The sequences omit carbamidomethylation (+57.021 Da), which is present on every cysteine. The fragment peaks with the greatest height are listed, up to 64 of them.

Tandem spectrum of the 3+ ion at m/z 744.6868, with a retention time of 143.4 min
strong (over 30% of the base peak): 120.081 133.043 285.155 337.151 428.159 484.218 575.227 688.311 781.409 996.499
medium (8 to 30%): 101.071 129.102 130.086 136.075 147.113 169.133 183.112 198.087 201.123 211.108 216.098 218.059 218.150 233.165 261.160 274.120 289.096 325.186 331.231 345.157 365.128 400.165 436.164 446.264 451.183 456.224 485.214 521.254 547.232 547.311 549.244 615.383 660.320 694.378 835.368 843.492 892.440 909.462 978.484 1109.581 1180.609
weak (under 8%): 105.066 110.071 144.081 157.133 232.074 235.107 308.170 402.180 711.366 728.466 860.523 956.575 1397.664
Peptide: (pyro)-QVGCFLFGCAISQSFTDIAK
Assignment confidence: confident
Not ruled out: -
Modifications: cyclisation to pyroglutamate on the N-terminus | Molecular formula: C100H150N24O30S2 | Mass error: -0.2 ppm | Matched intensity: 75% | Backbone bonds with an ion: 16 of 19 | Neutral mass: 2231.039 Da | Stretches of unproven order: Q1-V2, G3-C4, G8-C9
Peaks accounted for: 101.071 [immonium Q]; 120.081 [immonium F]; 129.102 [y1-18]; 130.086 [y1-17]; 133.043 [immonium C(cam)]; 147.113 [y1]; 183.112 [a2]; 198.087 [int. SQ-18]; 201.123 [y2-17]; 211.108 [b2]; 216.098 [int. SQ]; 218.059 [int. GC]; 218.150 [y2]; 232.074 [int. CA]; 233.165 [int. FL-28]; 235.107 [int. SF]; 261.160 [int. FL]; 289.096 [int. GCA]; 331.231 [y3]; 345.157 [int. CAI]; 365.128 [int. GCF]; 400.165 [a4]; 402.180 [int. GCAI]; 428.159 [b4]; 436.164 [int. FGCA]; 446.264 [y4]; 451.183 [int. SFTD]; 547.232 [a5]; 547.311 [y5]; 575.227 [b5]; 660.320 [a6]; 688.311 [b6]; 694.378 [y6]; 781.409 [y7]; 835.368 [b7]; 892.440 [y8-17]; 909.462 [y8]; 978.484 [y9-18]; 996.499 [y9]; 1109.581 [y10]; 1180.609 [y11]; 1397.664 [y13]

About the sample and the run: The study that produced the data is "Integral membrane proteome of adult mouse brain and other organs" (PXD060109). The analysed material came from Mus musculus. The proteins underwent trypsin digestion.